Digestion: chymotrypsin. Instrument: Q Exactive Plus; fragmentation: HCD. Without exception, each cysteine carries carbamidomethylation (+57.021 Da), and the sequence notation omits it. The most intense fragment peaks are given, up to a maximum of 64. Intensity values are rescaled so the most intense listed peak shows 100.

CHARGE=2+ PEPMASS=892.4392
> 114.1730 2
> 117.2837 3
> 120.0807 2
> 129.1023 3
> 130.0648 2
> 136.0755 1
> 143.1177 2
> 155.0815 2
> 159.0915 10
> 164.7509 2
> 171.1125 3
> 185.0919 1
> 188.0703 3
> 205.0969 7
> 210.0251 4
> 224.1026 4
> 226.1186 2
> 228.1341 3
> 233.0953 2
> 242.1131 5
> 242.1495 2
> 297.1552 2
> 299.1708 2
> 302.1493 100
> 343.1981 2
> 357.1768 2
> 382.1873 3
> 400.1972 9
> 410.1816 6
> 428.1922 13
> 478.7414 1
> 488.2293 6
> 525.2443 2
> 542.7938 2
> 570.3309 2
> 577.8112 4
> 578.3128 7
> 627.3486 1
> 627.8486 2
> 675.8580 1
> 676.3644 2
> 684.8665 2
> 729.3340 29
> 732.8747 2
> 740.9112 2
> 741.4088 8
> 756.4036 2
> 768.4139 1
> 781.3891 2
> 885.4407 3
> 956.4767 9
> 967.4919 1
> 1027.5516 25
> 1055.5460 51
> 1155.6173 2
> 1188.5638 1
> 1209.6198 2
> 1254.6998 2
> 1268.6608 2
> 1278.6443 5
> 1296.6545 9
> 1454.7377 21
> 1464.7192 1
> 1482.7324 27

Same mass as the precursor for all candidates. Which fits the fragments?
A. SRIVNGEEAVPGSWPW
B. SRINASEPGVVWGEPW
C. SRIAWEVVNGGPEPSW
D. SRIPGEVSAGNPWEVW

Answer: A

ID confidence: very strong, 99%
Ion assignments:
143.1177: internal AV-CO
155.0815: internal PG
159.0915: W immonium
171.1125: internal AV
205.0969: y1
224.1026: internal PGS-H2O
242.1131: internal PGS
302.1493: y2
428.1922: internal PGSW
478.7414: b9^2
488.2293: y3
525.2443: internal PGSWP
570.3309: b5
729.3340: y6
756.4036: b7
781.3891: b15-H2O^2
885.4407: b8
956.4767: b9
1027.5516: a10
1055.5460: b10
1209.6198: b12
1268.6608: a13
1278.6443: b13-H2O
1296.6545: b13
1454.7377: a14
1464.7192: b14-H2O
1482.7324: b14